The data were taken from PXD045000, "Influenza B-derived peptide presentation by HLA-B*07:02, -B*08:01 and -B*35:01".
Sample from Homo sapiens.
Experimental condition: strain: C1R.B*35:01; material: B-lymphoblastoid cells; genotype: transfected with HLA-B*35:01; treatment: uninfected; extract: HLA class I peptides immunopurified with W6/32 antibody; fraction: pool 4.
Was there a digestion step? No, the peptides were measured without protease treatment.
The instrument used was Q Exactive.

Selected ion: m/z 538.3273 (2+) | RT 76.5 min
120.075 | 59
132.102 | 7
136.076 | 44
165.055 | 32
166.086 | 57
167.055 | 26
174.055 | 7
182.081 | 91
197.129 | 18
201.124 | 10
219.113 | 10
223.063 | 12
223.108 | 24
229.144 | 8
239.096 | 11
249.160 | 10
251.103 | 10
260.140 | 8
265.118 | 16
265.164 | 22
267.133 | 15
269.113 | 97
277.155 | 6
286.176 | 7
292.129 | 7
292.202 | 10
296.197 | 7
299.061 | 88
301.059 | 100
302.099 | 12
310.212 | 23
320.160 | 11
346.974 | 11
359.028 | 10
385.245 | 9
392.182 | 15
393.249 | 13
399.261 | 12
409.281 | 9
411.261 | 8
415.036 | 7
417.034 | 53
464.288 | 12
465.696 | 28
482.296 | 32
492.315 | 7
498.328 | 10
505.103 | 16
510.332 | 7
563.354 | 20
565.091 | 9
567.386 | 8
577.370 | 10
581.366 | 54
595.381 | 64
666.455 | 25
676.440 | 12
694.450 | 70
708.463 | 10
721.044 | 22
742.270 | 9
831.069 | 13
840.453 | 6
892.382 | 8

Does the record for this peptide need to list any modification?
Modifications to report: none.

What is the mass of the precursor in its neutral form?
Neutral mass: 1074.640 Da; formula: (m/z − 1.00728) × 2.

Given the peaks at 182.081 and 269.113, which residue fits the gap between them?
Subtraction gives 87.032, which matches the residue mass of serine (S) (87.032).

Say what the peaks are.
m/z 182.081: y1 +Y
m/z 269.113: y2 +S
m/z 197.129: b2 +VP
m/z 296.197: b3 +V
m/z 409.281: b4 +L
m/z 510.332: b5 +T
m/z 581.366: b6 +A
m/z 694.450: b7 +L
m/z 251.103: y2-H2O
m/z 492.315: b5-H2O
m/z 563.354: b6-H2O
m/z 676.440: b7-H2O
m/z 666.455: a7
m/z 286.176: int(LTA)
m/z 310.212: int(PVL)
m/z 385.245: int(VLTA)
m/z 399.261: int(LTAL)
m/z 411.261: int(PVLT)
m/z 482.296: int(PVLTA)
m/z 595.381: int(PVLTAL)
m/z 136.076: imm(Y)

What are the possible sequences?
VPVLTALISY
Probability correct: 0.99

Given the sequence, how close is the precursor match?
The calculated m/z is 538.3235, so the error is +7.0 ppm.

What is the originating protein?
Tuberin (TSC2, P49815), residues 767 to 776.